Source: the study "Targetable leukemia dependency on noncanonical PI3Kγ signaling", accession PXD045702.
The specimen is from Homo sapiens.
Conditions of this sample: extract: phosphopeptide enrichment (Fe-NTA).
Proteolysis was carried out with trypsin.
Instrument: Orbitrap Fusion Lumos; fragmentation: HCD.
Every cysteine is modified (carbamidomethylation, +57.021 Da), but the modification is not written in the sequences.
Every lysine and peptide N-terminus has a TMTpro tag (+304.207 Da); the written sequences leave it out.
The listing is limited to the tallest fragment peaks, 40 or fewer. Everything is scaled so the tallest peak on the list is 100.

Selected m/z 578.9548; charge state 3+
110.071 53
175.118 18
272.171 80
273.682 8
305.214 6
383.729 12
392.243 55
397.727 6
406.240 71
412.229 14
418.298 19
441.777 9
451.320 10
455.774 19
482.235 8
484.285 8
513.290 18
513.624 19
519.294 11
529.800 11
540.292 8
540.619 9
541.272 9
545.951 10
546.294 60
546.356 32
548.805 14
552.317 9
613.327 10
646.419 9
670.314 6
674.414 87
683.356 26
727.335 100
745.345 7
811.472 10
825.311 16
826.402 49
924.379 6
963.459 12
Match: IQQHVGEEAS[+79.9663]PR
How sure: firm
Modifications: phosphorylation on S10
Elemental formula: C64[13C]7H117N20[15N]2O26P
Theoretical neutral mass: 1733.8423 Da
Precursor error: +0.2 ppm
Share of listed intensity explained: 80%
Bond coverage: 10 of 11
Marked peaks:
110.071 53 imm. H
175.118 18 y(1)
272.171 80 y(2)
273.682 8 ?
305.214 6 whole tag
383.729 12 ?
392.243 55 ?
397.727 6 b(4)-NH3²⁺
406.240 71 b(4)²⁺
412.229 14 y(4)-H3PO4
418.298 19 b(1)
441.777 9 ?
451.320 10 ?
455.774 19 b(5)²⁺
482.235 8 y(9)-H3PO4²⁺
484.285 8 b(6)²⁺
513.290 18 ?
513.624 19 ?
519.294 11 ?
529.800 11 ?
540.292 8 b(7)-NH3²⁺
540.619 9 ?
541.272 9 y(5)-H3PO4
545.951 10 ?
546.294 60 precursor-H3PO4³⁺
546.356 32 b(2)
548.805 14 b(7)²⁺
552.317 9 ?
613.327 10 b(8)²⁺
646.419 9 a(3)
670.314 6 y(6)-H3PO4
674.414 87 b(3)
683.356 26 b(10)-H3PO4²⁺
727.335 100 y(7)-H3PO4
745.345 7 ?
811.472 10 b(4)
825.311 16 y(7)
826.402 49 y(8)-H3PO4
924.379 6 y(8)
963.459 12 y(9)-H3PO4